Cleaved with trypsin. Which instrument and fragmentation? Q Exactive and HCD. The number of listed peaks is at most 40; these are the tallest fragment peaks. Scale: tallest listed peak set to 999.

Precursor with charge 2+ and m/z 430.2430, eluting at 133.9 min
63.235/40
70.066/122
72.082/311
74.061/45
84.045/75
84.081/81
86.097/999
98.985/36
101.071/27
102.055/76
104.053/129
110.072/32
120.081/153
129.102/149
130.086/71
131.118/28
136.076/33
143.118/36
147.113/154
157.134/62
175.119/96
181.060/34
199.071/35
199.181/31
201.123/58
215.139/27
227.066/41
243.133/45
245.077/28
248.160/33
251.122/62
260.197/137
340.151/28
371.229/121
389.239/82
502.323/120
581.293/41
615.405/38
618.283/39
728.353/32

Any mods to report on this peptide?
No, none.

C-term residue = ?
Lysine (K)

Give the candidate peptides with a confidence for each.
{"EIDIELK": "probable"}

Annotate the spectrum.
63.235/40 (?)
70.066/122 (?)
72.082/311 (?)
74.061/45 (?)
84.045/75 (imm(E-H2O))
84.081/81 (imm(K-NH3))
86.097/999 (imm(L/I))
98.985/36 (?)
101.071/27 (?)
102.055/76 (a1)
104.053/129 (?)
110.072/32 (?)
120.081/153 (?)
129.102/149 (y1-H2O)
130.086/71 (y1-NH3)
131.118/28 (?)
136.076/33 (?)
143.118/36 (?)
147.113/154 (y1)
157.134/62 (?)
175.119/96 (?)
181.060/34 (?)
199.071/35 (?)
199.181/31 (?)
201.123/58 (?)
215.139/27 (a2)
227.066/41 (?)
243.133/45 (b2)
245.077/28 (?)
248.160/33 (?)
251.122/62 (?)
260.197/137 (y2)
340.151/28 (b3-H2O)
371.229/121 (y3-H2O)
389.239/82 (y3)
502.323/120 (y4)
581.293/41 (?)
615.405/38 (?)
618.283/39 (?)
728.353/32 (?)

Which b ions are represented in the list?
b2.

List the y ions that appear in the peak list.
y1, y2, y3 and y4.

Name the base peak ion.
The peak at m/z 86.097 comes from imm(L/I), that is, the immonium ion of leucine or isoleucine.

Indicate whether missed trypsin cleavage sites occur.
No missed cleavages.